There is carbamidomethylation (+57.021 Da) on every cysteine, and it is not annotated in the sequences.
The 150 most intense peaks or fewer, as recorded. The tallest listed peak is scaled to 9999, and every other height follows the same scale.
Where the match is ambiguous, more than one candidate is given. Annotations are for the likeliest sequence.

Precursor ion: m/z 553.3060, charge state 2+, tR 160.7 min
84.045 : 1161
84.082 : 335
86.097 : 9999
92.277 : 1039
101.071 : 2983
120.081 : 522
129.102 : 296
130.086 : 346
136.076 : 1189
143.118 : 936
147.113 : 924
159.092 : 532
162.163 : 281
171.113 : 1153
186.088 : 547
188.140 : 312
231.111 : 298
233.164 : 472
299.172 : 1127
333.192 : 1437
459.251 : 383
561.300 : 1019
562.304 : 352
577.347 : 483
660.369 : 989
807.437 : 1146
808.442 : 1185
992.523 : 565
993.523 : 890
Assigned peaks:
- y1 +K, 147.113
- y2 +W, 333.192
- y4 +DI, 561.300
- y5 +V, 660.369
- y6 +F, 807.437
- y8 +GQ, 992.523
- b2 +LG, 171.113
- b3 +Q, 299.172
- y1-H2O, 129.102
- y1-NH3, 130.086
- y7-H2O^2, 459.251
- a2, 143.118
- internal GQ, 186.088
- imm(Q-NH3), 84.045
- imm(K-NH3), 84.082
- imm(L/I), 86.097
- imm(Q), 101.071
- imm(F), 120.081
- imm(W), 159.092
- y4+i, 562.304
- y6+i, 808.442
Peptide candidates:
1. LGQFVDIWK, 0.99
Mods: none
Elemental formula: C54H80N12O13
Monoisotopic mass: 1104.5968 Da
Precursor mass error: +0.6 ppm
Intensity explained: 85%
Backbone bonds with an ion: 7 of 8
Stretches of unproven order: D6-I7

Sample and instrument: Experimental condition: organism: Thalassiosira pseudonana; strain: CCMP1335; material: whole cells; treatment: zinc added (no cobalt); time: log phase; medium: EDTA-buffered trace metal seawater medium. Peptides were generated by digestion with trypsin. The measurements were made on Q Exactive.